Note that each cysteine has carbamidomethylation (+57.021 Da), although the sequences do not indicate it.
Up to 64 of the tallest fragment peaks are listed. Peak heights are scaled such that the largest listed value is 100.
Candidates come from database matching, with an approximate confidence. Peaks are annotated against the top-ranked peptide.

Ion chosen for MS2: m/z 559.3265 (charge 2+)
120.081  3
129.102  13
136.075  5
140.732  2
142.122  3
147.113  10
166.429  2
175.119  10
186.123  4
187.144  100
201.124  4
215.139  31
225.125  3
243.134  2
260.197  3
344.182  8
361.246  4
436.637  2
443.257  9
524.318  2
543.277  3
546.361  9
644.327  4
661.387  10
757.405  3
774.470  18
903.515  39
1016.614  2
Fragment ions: y1 +K (147.113); y2 +I (260.197); y3 +T (361.246); y5 +GK (546.361); y6 +D (661.387); y7 +L (774.470); y8 +E (903.515); b2 +TI (215.139); b3 +E (344.182); b7 (757.405); y1-H2O (129.102); y8-H2O++ (443.257); a2 (187.144); GK internal (186.123); IE-H2O internal (225.125); IE internal (243.134)
Plausible peptides:
1) TIELDGKTIK - 0.99
Mods: none; Calculated monoisotopic mass: 1116.6390 Da; Precursor mass error: -0.5 ppm; Observed mass: 1116.638 Da; Residues whose order the peaks leave open: T1-I2, G6-K7

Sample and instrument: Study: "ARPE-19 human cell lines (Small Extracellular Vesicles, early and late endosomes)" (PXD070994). The specimen is from Homo sapiens. Sample conditions: strain: ARPE-19; material: late endosomes; genotype: wild type. Digestion was done with trypsin. Spectra were acquired on Q Exactive HF.